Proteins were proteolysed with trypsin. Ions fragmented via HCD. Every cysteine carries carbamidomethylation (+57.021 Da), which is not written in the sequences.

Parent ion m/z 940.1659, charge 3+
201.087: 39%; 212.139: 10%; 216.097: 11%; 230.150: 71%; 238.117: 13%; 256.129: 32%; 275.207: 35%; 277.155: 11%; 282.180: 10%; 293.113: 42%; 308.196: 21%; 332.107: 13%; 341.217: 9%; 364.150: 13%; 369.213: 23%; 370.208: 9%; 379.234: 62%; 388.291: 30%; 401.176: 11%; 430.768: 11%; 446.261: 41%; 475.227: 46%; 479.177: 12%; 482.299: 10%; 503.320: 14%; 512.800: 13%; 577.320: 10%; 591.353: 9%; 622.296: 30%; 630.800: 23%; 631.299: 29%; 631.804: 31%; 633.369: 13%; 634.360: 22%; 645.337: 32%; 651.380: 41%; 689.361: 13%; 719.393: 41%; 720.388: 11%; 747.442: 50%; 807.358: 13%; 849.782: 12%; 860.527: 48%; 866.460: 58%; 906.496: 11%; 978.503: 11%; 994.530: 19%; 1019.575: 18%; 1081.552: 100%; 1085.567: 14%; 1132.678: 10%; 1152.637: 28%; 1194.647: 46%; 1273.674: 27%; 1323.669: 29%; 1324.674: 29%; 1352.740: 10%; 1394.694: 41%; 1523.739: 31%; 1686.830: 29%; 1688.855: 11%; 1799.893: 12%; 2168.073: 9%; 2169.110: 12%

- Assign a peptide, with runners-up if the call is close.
  - [Carbamyl]-TKPPLAPGTILYEAELSQFSEDIKK | firm, 99%

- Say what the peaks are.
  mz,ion
275.21,y2 +KK
388.29,y3 +I
503.32,y4 +D
719.39,y6 +SE
866.46,y7 +F
994.53,y8 +Q
1081.55,y9 +S
1194.65,y10 +L
1323.67,y11 +E
1394.69,y12 +A
1523.74,y13 +E
1686.83,y14 +Y
1799.89,y15 +L
2168.07,y19
1273.67,y23^2
370.21,b3 +[Carbamyl]-TKP
651.38,b6 +PLA
906.50,b9 +PGT
1019.58,b10 +I
1132.68,b11 +L
689.36,y12-NH3^2
256.13,b2-NH3
633.37,b6-H2O
634.36,b6-NH3
2169.11,b20-H2O
1085.57,b20-NH3^2
201.09,internal-EA
216.10,internal-SQ
277.16,internal-LY
282.18,internal-PLA
293.11,internal-YE
308.20,internal-PPL
332.11,internal-SED
364.15,internal-YEA
369.21,internal-PGTI
379.23,internal-PPLA
479.18,internal-FSED
482.30,internal-PGTIL
1324.67,y11 M+1

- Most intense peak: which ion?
  m/z 1081.552 is labelled y9, which refers to the last 9 residues (SQFSEDIKK), charge 1+.

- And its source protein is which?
  Protein Niban 1 (NIBAN1, Q9BZQ8), residues 61 to 85.

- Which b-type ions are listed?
  b3, b6, b9, b10 and b11.

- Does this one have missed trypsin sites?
  1 missed, following K24.